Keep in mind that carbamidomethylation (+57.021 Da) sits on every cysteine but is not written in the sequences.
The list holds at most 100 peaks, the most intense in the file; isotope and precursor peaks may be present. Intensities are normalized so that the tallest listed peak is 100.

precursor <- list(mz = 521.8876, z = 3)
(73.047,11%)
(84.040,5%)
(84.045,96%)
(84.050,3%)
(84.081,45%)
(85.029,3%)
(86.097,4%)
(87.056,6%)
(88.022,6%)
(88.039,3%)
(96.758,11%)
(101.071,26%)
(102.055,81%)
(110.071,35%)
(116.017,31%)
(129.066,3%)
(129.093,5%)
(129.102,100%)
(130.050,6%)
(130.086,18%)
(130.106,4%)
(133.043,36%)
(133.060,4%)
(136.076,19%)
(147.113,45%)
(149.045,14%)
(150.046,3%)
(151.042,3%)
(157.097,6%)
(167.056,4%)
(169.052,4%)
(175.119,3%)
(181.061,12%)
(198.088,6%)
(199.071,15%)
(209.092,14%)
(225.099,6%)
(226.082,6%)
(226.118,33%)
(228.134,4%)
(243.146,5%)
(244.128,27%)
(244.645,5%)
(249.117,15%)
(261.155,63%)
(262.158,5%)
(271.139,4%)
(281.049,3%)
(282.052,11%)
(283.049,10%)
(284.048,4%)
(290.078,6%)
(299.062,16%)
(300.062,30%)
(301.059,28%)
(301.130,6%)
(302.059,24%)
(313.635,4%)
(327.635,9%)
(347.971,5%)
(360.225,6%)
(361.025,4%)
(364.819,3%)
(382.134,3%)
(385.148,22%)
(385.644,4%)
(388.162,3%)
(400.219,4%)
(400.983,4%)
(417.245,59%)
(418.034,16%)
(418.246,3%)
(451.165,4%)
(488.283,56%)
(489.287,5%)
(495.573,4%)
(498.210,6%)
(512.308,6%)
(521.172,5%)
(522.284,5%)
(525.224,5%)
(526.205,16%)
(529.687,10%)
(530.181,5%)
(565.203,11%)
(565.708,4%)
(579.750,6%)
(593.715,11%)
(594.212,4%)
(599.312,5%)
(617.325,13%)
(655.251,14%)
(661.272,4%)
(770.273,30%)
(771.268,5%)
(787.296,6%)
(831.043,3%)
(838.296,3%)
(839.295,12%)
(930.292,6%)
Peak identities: 147.113 is y1, 261.155 is y2, 360.225 is y3, 417.245 is y4, 488.283 is y5, 244.645 is y5^2+, 617.325 is y6, 579.750 is y10^2+, 661.272 is y11^2+, 787.296 is b6, 129.102 is y1-H2O, 130.086 is y1-NH3, 243.146 is y2-H2O, 244.128 is y2-NH3, 400.219 is y4-NH3, 599.312 is y6-H2O, 225.099 is b2-H2O, 226.082 is b2-NH3, 388.162 is b3-H2O, 525.224 is b4-H2O, 526.205 is b4-NH3, 655.251 is b5-NH3, 327.635 is b5-H2O^2+, 770.273 is b6-NH3, 385.148 is b6-H2O^2+, 385.644 is b6-NH3^2+, 529.687 is b8-H2O^2+, 530.181 is b8-NH3^2+, 565.203 is b9-H2O^2+, 593.715 is b10-H2O^2+, 101.071 is a1, 228.134 is int AGV, 271.139 is int GVN, 382.134 is int HED, 84.045 is immonium E-H2O, 84.081 is immonium K-NH3, 87.056 is immonium N, 88.039 is immonium D, 102.055 is immonium E, 110.071 is immonium H, 133.043 is immonium C(cam), 136.076 is immonium Y, 130.106 is y1-H2O 13C, 262.158 is y2 13C, 418.246 is y4 13C, 489.287 is y5 13C, 565.708 is b9-H2O^2+ 13C, 594.212 is b10-H2O^2+ 13C
Best candidate: QNYHEDCEAGVNK (prob. 99%)
Mods: only the fixed ones
Chemical formula: C63H94N20O25S
Mass error: -0.6 ppm
Explained intensity: 68%
Bonds covered: 9 of 12
Neutral mass: 1562.641 Da

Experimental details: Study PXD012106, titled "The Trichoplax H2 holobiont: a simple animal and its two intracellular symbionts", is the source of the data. Organism(s): Trichoplax sp. H2. Protease used: trypsin. Instrument = Q Exactive; fragmentation = HCD.